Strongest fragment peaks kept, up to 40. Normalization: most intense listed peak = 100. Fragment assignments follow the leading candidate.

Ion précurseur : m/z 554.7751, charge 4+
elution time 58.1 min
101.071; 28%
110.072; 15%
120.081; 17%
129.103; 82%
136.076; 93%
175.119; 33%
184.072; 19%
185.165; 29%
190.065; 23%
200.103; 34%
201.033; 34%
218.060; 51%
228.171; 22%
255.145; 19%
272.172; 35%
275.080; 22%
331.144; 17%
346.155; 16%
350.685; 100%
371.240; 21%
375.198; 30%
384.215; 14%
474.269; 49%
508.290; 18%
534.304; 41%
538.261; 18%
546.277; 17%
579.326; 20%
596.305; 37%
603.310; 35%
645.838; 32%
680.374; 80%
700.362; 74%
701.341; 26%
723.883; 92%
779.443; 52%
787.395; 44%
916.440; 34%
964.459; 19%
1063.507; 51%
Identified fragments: none made
Sequence: no reliable match
Observed mass: 2215.071 Da

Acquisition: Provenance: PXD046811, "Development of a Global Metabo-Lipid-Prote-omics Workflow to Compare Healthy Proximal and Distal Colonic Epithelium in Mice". Biological source: Mus musculus. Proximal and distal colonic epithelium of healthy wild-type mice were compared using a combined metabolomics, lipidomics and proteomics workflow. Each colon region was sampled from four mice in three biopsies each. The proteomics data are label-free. Sample details: genotype: wild type; health: healthy. Digest: trypsin. The instrument was Q Exactive HF-X, and the fragmentation method was HCD.